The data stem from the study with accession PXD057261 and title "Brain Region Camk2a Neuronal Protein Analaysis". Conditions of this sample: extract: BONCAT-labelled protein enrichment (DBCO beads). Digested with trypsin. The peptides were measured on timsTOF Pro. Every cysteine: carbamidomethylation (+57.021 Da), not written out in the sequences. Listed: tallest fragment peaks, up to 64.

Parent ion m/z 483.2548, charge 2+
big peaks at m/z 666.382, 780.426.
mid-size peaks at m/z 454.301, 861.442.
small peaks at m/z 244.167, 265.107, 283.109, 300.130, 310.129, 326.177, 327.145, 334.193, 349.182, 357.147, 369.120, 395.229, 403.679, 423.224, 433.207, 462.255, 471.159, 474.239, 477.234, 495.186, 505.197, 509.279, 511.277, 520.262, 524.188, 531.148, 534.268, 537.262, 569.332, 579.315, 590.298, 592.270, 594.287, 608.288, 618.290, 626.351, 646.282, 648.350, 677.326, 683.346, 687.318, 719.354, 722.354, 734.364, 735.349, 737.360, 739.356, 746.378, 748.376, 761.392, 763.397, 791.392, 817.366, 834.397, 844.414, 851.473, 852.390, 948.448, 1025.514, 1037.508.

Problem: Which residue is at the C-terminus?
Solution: Residue: lysine (K).

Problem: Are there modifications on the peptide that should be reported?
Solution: No, nothing to report.

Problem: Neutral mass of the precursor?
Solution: 964.495 Da, which is the difference m/z − 1.00728 multiplied by 2.

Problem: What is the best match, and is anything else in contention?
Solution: NANPDPLPK (0.99)

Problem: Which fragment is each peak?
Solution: 244.167 y2 | 454.301 y4 | 569.332 y5 | 666.382 y6 | 780.426 y7 | 851.473 y8 | 300.130 b3 | 722.354 b7 | 763.397 y7-NH3 | 283.109 b3-NH3 | 495.186 b5-NH3 | 423.224 internal-PDPL